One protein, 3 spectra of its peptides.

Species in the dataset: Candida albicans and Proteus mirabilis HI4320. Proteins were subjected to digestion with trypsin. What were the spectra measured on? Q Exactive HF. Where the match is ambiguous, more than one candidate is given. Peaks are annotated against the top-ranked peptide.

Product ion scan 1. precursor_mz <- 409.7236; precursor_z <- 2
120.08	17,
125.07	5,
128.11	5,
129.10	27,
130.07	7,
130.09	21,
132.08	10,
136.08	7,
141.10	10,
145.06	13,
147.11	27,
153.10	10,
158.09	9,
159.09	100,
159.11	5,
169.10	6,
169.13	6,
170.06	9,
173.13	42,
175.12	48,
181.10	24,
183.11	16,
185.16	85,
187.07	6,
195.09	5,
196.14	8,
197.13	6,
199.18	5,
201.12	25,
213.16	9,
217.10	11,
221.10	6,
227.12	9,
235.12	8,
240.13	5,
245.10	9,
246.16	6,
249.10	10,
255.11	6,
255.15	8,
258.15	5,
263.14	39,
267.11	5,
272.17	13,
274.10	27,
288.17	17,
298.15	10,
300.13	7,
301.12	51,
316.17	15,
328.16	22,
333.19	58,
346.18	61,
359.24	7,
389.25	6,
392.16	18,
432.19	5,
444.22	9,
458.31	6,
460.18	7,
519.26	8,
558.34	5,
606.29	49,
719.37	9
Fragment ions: y(1) = 147.11, y(2) = 333.19, y(4) = 519.26, y(5) = 606.29, y(6) = 719.37, b(2) = 213.16, y(1)-H2O = 129.10, y(1)-NH3 = 130.09, y(2)-NH3 = 316.17, y(3)-H2O = 444.22, a(2) = 185.16, ISG-H2O internal = 240.13, ISG internal = 258.15, SGE internal = 274.10, SGEW internal = 460.18, immonium W = 159.09
Proposed sequence: VISGEWK - 98%

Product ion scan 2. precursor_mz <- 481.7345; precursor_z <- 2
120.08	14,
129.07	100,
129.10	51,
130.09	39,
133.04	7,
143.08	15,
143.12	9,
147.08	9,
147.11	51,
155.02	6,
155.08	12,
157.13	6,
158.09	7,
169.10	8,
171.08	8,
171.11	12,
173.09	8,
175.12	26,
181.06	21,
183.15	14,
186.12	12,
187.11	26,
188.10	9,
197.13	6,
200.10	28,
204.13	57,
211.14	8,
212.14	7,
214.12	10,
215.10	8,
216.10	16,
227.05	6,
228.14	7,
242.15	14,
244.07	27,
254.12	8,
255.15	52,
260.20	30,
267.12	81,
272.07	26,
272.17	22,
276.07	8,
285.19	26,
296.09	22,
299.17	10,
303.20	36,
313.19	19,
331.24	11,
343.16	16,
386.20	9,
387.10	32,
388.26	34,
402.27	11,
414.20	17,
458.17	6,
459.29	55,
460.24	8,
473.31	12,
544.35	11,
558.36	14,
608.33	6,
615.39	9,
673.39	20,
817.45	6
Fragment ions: y(1) = 147.11, y(2) = 260.20, y(3) = 331.24, y(4) = 388.26, y(5) = 459.29, y(6) = 558.36, y(7) = 673.39, y(1)-H2O = 129.10, y(1)-NH3 = 130.09, b(2)-H2O = 272.07, b(3)-H2O = 387.10, AGA internal = 200.10, VAG internal = 228.14, GAI internal = 242.15, VAGA internal = 299.17, AGAI internal = 313.19, DVAG internal = 343.16, immonium C(cam) = 133.04
Proposed sequence: EC[Carbamidomethyl]DVAGAIK - 99%

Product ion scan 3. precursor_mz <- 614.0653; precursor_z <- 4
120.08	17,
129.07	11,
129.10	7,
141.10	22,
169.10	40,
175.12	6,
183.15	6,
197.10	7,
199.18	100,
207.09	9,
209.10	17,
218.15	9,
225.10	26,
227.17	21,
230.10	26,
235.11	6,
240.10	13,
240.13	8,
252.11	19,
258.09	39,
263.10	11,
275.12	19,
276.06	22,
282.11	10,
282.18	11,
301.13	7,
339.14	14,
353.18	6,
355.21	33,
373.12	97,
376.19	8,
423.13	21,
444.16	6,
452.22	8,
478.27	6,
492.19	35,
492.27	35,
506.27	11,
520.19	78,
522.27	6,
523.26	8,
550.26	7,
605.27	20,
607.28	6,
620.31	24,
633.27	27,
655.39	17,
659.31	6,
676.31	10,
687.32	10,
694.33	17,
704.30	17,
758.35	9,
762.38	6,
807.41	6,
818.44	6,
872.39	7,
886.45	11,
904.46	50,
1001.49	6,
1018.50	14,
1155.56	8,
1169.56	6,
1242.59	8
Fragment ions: y(2) = 218.15, y(3) = 355.21, y(4) = 492.27, y(6) = 694.33, y(7) = 807.41, y(8) = 904.46, y(9) = 1018.50, y(10) = 1155.56, y(11) = 1242.59, y(14)++ = 762.38, b(2) = 227.17, y(1)-H2O = 129.10, y(6)-H2O = 676.31, y(8)-H2O = 886.45, a(2) = 199.18, APA internal = 240.13, IAP internal = 282.18, SHN internal = 339.14, PC[Carbamidomethyl]D internal = 373.12, DFI internal = 376.19, C[Carbamidomethyl]DF internal = 423.13, ISHN internal = 452.22, PAISH internal = 506.27, PC[Carbamidomethyl]DF internal = 520.19, PLSDH internal = 550.26, PAISHN internal = 620.31, PC[Carbamidomethyl]DFI internal = 633.27, PLSDHH internal = 687.32, PC[Carbamidomethyl]DFIA internal = 704.30, immonium F = 120.08
Proposed sequence: LIPC[Carbamidomethyl]DFIAPAISHNPLSDHHAK - 99%

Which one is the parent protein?
Glucose-6-phosphate isomerase (pgi, B4EYR8, Proteus mirabilis).

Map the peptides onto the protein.
ECDVAGAIK (72-80), VISGEWK (134-140), LIPCDFIAPAISHNPLSDHHAK (398-419).

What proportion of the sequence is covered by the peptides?
Coverage 7% (38/548 residues).